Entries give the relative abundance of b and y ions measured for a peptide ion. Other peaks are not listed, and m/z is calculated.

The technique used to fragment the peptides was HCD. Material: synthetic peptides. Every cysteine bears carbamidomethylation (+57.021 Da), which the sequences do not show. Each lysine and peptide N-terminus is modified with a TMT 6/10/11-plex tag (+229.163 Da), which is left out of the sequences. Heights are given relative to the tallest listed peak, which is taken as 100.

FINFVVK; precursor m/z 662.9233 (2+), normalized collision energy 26
(376.276,97.0) y1
(377.239,100.0) b1
(475.344,77.0) y2
(490.323,96.0) b2
(574.413,54.0) y3
(604.366,44.0) b3
(721.481,43.0) y4
(751.434,46.0) b4
(835.524,89.0) y5
(850.502,58.0) b5
(948.608,71.0) y6
(949.571,67.0) b6

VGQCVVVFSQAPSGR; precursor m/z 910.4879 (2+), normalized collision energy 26
(175.119,20.0) y1
(232.140,4.0) y2
(329.239,100.0) b1
(386.260,21.3) b2
(416.225,50.7) y4
(487.262,21.3) y5
(514.319,38.7) b3
(615.321,10.7) y6
(674.349,22.7) b4
(702.353,22.7) y7
(773.418,42.7) b5
(849.421,46.7) y8
(872.486,58.6) b6
(948.490,33.3) y9
(971.555,48.0) b7
(1047.558,32.0) y10
(1118.623,18.7) b8
(1205.655,9.3) b9
(1306.657,20.0) y12
(1333.714,18.7) b10
(1404.751,41.3) b11
(1434.716,8.0) y13
(1491.737,50.7) y14

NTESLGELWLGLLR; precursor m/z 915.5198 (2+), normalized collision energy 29
(175.119,92.1) y1
(344.213,61.9) b1
(445.261,22.4) b2
(458.309,19.7) y4
(574.303,92.1) b3
(661.335,38.2) b4
(757.472,19.7) y6
(774.419,71.0) b5
(870.556,81.6) y7
(960.484,77.6) b7
(1056.620,81.6) y9
(1073.568,100.0) b8
(1169.704,21.1) y10
(1256.736,98.7) y11
(1259.647,17.1) b9
(1372.731,61.9) b10
(1385.779,51.3) y12
(1429.752,15.8) b11
(1486.826,81.6) y13
(1542.837,19.7) b12
(1655.921,60.5) b13

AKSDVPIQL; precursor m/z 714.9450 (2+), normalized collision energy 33
(132.102,1.0) y1
(260.160,20.0) y2
(301.207,2.0) b1
(373.245,2.0) y3
(430.766,100.0) b4++
(470.297,18.0) y4
(480.300,54.0) b5++
(528.826,42.0) b6++
(569.366,4.0) y5
(585.368,59.0) b7++
(649.398,53.0) b8++
(860.524,20.0) b4
(959.593,18.0) b5
(1056.645,2.0) b6
(1169.729,8.0) b7

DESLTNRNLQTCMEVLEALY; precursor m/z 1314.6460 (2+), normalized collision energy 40
(182.081,3.0) y1
(295.165,3.0) y2
(345.197,14.0) b1
(474.240,9.0) b2
(561.272,7.0) b3
(674.356,4.0) b4
(700.870,7.0) b10++
(751.394,5.0) b11++
(775.404,4.0) b5
(831.409,20.0) b12++
(889.446,3.0) b6
(896.930,20.0) b13++
(961.451,100.0) b14++
(1010.985,36.0) b15++
(1045.548,3.0) b7
(1067.527,13.0) b16++
(1132.048,15.0) b17++
(1142.551,3.0) y19++
(1159.590,2.0) b8
(1167.567,2.0) b18++
(1272.675,3.0) b9
(1400.733,2.0) b10

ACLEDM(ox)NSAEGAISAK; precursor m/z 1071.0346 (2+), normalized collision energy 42
(301.207,72.0) b1
(376.276,70.0) y1
(447.313,42.0) y2
(461.238,100.0) b2
(534.345,69.0) y3
(574.322,36.0) b3
(647.429,23.0) y4
(703.365,42.0) b4
(718.466,7.0) y5
(775.488,24.0) y6
(818.392,83.0) b5
(904.530,7.0) y7
(975.567,7.0) y8
(1062.599,4.0) y9
(1176.642,2.0) y10

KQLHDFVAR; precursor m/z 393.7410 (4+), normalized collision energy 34
(175.119,41.0) y1
(246.156,24.0) y2
(294.218,27.0) b1++
(322.548,5.0) b4+++
(345.224,31.0) y3
(358.247,100.0) b2++
(360.890,19.0) b5+++
(372.693,5.0) y6++
(414.789,68.0) b3++
(429.235,1.0) y7++
(483.318,7.0) b4++
(492.293,43.0) y4
(540.832,20.0) b5++
(587.428,6.0) b1
(607.320,37.0) y5
(614.366,1.0) b6++
(715.487,4.0) b2
(744.379,5.0) y6
(828.571,1.0) b3

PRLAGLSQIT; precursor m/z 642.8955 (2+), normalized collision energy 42
(120.066,22.0) y1
(233.150,15.0) y2
(361.208,4.0) y3
(362.737,21.0) b5++
(419.279,26.0) b6++
(462.795,68.0) b7++
(483.324,11.0) b2
(526.824,100.0) b8++
(583.366,11.0) b9++
(667.445,7.0) b4
(724.467,40.0) b5
(837.551,31.0) b6
(924.583,87.0) b7
(1052.641,74.0) b8

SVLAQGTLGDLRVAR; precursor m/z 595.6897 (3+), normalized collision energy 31
(175.119,15.0) y1
(246.156,1.0) y2
(251.166,1.0) y4++
(307.708,100.0) y5++
(317.202,4.0) b1
(345.224,3.0) y3
(365.222,3.0) y6++
(393.733,3.0) y7++
(416.271,7.0) b2
(450.275,2.0) y8++
(500.799,1.0) y9++
(529.355,10.0) b3
(593.339,2.0) y11++
(600.392,12.0) b4
(614.410,4.0) y5
(628.857,4.0) y12++
(685.399,6.0) y13++
(720.922,3.0) b12++
(728.450,7.0) b5
(729.437,3.0) y6
(734.933,5.0) y14++
(770.456,8.0) b13++
(785.472,5.0) b6
(786.458,5.0) y7
(805.975,17.0) b14++
(886.520,6.0) b7
(899.542,1.0) y8
(999.604,2.0) b8
(1057.611,2.0) y10
(1171.652,26.0) b10